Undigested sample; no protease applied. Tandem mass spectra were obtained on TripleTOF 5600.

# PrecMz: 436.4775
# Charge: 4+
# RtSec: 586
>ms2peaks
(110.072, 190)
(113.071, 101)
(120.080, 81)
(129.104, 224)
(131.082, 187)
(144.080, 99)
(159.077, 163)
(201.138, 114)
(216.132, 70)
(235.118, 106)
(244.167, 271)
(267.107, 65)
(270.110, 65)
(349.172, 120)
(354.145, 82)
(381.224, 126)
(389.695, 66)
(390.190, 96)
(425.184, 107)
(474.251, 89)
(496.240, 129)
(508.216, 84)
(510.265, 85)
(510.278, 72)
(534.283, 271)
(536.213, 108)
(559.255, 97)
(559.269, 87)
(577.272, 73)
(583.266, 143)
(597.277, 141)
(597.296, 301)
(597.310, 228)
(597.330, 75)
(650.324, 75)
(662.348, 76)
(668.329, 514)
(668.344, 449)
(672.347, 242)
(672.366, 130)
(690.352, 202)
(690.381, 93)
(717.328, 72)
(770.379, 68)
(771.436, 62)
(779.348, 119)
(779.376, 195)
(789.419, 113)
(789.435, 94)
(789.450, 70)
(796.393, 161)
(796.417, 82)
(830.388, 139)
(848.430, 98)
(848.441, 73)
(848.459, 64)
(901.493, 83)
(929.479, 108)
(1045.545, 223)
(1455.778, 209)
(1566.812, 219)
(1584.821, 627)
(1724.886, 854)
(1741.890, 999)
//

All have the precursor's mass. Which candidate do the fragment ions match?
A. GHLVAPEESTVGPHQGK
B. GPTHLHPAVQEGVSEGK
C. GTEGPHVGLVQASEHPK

C.

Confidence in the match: 0.99
Peak assignments:
  244.167 y(2)
  381.224 y(3)
  510.265 y(4)
  597.296 y(5)
  668.329 y(6)
  796.393 y(7)
  1455.778 y(14)
  1584.821 y(15)
  159.077 b(2)
  848.430 b(9)
  474.251 b(10)^2+
  129.104 y(1)-H2O
  650.324 y(6)-H2O
  779.376 y(7)-NH3
  389.695 y(7)-H2O^2+
  390.190 y(7)-NH3^2+
  1566.812 y(15)-H2O
  270.110 b(3)-H2O
  717.328 b(8)-H2O
  929.479 b(10)-H2O
  131.082 a(2)
  110.072 immonium H